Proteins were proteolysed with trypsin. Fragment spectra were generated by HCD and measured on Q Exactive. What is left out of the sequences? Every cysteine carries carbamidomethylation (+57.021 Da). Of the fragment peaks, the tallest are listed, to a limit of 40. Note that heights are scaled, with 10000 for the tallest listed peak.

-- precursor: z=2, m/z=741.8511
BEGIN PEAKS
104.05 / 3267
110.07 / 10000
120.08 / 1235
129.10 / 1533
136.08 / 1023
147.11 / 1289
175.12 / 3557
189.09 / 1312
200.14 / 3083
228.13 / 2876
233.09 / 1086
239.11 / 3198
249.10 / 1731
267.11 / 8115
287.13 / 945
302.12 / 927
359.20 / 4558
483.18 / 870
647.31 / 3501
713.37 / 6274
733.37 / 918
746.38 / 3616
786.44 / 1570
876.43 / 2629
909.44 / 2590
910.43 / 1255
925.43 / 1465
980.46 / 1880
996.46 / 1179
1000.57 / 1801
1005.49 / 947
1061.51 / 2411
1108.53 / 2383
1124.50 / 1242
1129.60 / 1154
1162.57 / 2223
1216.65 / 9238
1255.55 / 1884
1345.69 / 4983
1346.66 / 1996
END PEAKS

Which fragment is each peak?
104.05 imm M | 136.08 imm Y | 175.12 y1+ | 200.14 a2+ | 228.13 b2+ | 287.13 int(SQA) | 647.31 y6+ | 746.38 y7+ | 909.44 y8+ | 1108.53 y10+

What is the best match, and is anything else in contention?
NLM[Oxidation]QAYVGESQAR
ID confidence: good, 95%
Likely interfering peptide: STMTGQYPAWPSR/2 at m/z 741.35, with 189.09 b2+ | 359.20 y3+ | 713.37 y6+ | 876.43 y7+ | 1061.51 y9+ | 1162.57 y10+